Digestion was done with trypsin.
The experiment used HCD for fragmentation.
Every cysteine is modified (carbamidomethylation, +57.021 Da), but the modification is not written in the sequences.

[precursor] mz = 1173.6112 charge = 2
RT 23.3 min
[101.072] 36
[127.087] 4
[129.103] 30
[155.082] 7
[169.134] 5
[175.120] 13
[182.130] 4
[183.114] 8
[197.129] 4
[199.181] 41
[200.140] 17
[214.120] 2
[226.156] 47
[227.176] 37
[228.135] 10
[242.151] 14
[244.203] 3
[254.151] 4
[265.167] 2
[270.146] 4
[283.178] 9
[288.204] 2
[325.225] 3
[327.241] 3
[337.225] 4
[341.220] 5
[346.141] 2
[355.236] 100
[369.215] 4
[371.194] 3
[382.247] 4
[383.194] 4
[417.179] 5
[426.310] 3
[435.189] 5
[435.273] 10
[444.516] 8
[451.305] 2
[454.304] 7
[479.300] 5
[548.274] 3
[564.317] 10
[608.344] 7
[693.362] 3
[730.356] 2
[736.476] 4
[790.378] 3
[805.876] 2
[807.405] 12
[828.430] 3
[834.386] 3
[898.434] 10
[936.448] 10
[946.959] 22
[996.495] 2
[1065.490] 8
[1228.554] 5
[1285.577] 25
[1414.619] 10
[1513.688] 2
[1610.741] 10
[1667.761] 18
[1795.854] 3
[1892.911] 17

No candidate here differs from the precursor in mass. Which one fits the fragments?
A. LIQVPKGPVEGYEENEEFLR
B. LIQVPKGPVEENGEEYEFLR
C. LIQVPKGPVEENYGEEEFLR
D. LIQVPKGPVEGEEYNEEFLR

A fits best. Matches among the b and y ions: 25 for A, 20 for B, 21 for C and 23 for D.

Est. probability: 99%
Ions assigned: 175.120 (y_1); 288.204 (y_2); 435.273 (y_3); 564.317 (y_4); 693.362 (y_5); 807.405 (y_6); 936.448 (y_7); 1065.490 (y_8); 1228.554 (y_9); 1285.577 (y_10); 1414.619 (y_11); 1513.688 (y_12); 1610.741 (y_13); 805.876 (y_13^2); 1667.761 (y_14); 834.386 (y_14^2); 1795.854 (y_15); 898.434 (y_15^2); 1892.911 (y_16); 946.959 (y_16^2); 996.495 (y_17^2); 227.176 (b_2); 355.236 (b_3); 454.304 (b_4); 736.476 (b_7); 790.378 (y_6-NH3); 337.225 (b_3-H2O); 199.181 (a_2); 327.241 (a_3); 426.310 (a_4); 127.087 (int GP-CO); 155.082 (int GP); 169.134 (int VP-CO); 197.129 (int VP); 200.140 (int QV-CO); 226.156 (int PK); 228.135 (int QV); 242.151 (int IQ); 254.151 (int GPV); 283.178 (int PKG); 325.225 (int VPK); 341.220 (int IQV); 382.247 (int VPKG); 383.194 (int GPVE); 479.300 (int PKGPV); 608.344 (int PKGPVE); 101.072 (immonium Q)